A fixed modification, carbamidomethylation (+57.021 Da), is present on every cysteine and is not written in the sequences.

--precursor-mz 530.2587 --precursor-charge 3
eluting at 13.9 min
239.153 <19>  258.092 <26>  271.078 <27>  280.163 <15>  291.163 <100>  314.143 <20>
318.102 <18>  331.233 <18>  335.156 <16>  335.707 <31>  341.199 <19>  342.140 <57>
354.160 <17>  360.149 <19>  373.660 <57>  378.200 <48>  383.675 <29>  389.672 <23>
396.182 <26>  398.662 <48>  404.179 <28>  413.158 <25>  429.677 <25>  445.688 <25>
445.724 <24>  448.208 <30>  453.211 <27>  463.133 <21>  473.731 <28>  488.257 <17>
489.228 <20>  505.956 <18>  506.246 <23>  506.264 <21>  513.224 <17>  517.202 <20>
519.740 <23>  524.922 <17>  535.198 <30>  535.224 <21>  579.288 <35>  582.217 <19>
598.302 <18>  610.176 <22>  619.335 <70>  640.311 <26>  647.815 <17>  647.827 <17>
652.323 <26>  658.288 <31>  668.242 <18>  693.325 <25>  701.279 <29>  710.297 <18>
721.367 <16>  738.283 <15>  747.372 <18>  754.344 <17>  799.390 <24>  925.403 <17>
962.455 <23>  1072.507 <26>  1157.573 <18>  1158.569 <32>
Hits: {"FFHHCQLIQSGSK": "99%"}
Modifications: only the fixed ones | Formula: C71H105N21O19S | Calculated monoisotopic mass: 1587.7616 Da | Error: -4.6 ppm | Explained intensity: 22% | Cleavages seen: 7 of 12 | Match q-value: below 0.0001 | Organism: Mus musculus | Precursor neutral mass: 1587.754 Da | Order taken from the database: H4-L7, G11-K13
Matched peaks:
291.163 y3
360.149 int. QSGS
378.200 y4
489.228 y5-NH3
506.264 y5
579.288 y10 2+
619.335 y6
647.815 y11 2+
721.367 y12 2+
1157.573 y10

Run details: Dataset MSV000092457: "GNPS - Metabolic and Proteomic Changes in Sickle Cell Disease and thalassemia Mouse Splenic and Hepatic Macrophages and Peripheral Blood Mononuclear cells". The specimen is from Mus musculus. The study asks how macrophage metabolism and proteome are reprogrammed in two mouse models of beta-globin disorders: Berkeley sickle cell mice (Berk-ss) and beta-thalassemia mice (Hbbth3/+). Both are compared with background C57BL6/J mice. Spleen macrophages, liver macrophages and peripheral blood mononuclear cells were profiled by metabolomics and proteomics. Sample details: material: spleen macrophages; health: beta-thalassemia; genotype: Hbbth3/+ (heterozygous beta1/beta2 globin deletion). Proteolytic enzyme: trypsin. The mass spectrometer was timsTOF Pro 2.